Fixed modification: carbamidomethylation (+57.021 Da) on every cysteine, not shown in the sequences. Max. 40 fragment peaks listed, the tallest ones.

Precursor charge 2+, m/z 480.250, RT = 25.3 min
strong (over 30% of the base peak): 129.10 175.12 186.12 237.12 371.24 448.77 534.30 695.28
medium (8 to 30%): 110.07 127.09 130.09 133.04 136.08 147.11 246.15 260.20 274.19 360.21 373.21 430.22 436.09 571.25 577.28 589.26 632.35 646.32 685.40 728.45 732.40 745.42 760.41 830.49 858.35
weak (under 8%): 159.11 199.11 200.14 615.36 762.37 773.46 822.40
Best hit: [Gln->pyro-Glu]-QEGKYPVR
How sure: very strong
Mods: cyclisation to pyroglutamate on the N-terminus
Cleavages seen: 5 of 7
Protein's organism: Homo sapiens
Observed mass: 958.485 Da
Residues whose order the peaks leave open: Q1-E2, G3-K4
Peak identities: 136.08 (Y immonium), 175.12 (y1), 274.19 (y2), 360.21 (y6++), 371.24 (y3), 534.30 (y4), 571.25 (b5-H2O), 589.26 (b5)

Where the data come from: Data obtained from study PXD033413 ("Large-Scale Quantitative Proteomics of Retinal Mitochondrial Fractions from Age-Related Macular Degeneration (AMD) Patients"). The sample was taken from Homo sapiens. Sample details: material: retinal pigment epithelium, organelle-enriched fraction; clinical group: no AMD (Minnesota Grading System stage 1). The proteins had been digested by trypsin. The instrument used was Orbitrap Fusion Lumos.